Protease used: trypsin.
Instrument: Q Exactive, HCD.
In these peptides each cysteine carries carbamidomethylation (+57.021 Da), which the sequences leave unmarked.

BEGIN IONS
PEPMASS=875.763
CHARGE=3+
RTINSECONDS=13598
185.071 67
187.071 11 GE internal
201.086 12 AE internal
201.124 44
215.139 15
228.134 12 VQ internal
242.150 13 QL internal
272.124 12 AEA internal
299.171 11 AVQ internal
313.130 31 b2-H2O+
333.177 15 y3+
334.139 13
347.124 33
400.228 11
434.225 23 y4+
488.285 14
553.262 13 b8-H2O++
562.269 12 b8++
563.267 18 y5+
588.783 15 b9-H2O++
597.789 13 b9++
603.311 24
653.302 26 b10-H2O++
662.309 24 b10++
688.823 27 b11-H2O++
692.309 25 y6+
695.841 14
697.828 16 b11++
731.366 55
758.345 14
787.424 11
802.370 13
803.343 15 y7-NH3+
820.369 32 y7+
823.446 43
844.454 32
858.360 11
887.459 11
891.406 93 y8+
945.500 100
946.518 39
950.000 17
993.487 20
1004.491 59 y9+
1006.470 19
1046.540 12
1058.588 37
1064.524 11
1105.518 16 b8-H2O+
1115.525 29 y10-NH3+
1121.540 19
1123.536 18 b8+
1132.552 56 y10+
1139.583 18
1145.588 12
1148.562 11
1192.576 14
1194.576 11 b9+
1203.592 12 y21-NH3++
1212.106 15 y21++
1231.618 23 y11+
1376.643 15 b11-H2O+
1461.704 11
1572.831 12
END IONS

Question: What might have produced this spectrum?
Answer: W[Oxidation]QNRFEFVAEAVQLAQEETGEK
Confidence in the match: good
Other possibilities: nothing close